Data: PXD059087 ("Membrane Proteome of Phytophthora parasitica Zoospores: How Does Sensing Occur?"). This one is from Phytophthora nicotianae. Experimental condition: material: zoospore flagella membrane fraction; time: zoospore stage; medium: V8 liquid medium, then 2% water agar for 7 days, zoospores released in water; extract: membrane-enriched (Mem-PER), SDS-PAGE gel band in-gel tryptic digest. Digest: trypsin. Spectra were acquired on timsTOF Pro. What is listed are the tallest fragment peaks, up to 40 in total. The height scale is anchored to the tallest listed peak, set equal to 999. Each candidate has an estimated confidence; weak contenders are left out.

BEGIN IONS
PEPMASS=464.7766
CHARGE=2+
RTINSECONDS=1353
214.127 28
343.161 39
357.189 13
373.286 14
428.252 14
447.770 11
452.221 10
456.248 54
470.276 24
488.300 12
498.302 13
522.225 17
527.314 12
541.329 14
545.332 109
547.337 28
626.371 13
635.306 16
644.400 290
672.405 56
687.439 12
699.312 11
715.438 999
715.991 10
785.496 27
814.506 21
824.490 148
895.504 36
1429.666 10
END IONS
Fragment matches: 343.16: int AVGD | 373.29: y3 | 545.33: y5 | 644.40: y6 | 715.44: y7 | 814.51: y8
Likeliest peptide: NVAVGDIIK (near certain)
Modifications: none
Elemental formula: C41H73N11O13
Calculated monoisotopic mass: 927.5389 Da
Precursor error: -0.3 ppm
Bonds covered: 5 of 8
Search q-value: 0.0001